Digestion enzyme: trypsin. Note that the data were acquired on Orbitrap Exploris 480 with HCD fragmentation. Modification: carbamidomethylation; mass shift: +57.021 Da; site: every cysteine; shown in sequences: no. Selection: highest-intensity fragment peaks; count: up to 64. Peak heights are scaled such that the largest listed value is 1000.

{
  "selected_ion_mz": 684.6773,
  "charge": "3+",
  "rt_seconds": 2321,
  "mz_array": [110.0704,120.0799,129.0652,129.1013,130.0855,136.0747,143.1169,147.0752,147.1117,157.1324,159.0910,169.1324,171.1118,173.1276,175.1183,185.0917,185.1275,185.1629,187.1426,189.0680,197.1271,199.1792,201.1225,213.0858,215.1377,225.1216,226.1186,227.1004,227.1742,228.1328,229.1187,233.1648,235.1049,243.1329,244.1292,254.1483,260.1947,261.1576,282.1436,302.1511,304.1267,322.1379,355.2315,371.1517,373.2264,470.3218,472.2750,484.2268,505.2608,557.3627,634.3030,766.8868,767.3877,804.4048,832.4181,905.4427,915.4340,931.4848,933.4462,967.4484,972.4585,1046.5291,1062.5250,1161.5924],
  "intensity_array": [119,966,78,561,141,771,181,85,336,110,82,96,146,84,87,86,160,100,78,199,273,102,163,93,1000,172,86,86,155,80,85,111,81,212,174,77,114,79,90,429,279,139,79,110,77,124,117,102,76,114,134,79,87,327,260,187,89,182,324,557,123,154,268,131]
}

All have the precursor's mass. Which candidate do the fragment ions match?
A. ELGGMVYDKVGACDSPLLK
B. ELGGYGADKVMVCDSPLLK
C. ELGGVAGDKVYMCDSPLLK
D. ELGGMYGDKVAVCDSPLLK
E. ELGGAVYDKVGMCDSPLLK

B: ELGGYGADKVMVCDSPLLK.

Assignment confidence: 99%
Fragment annotation:
* 129.1013 = y1-H2O
* 130.0855 = y1-NH3
* 136.0747 = immonium Y
* 147.1117 = y1
* 187.1426 = y3^2+
* 215.1377 = a2
* 225.1216 = b2-H2O
* 228.1328 = int(LGG)
* 243.1329 = b2
* 260.1947 = y2
* 282.1436 = b3-H2O
* 557.3627 = y5
* 766.8868 = y14^2+
* 767.3877 = y14^2+ M+1
* 832.4181 = y7
* 905.4427 = y17^2+
* 931.4848 = y8
* 1062.5250 = y9
* 1161.5924 = y10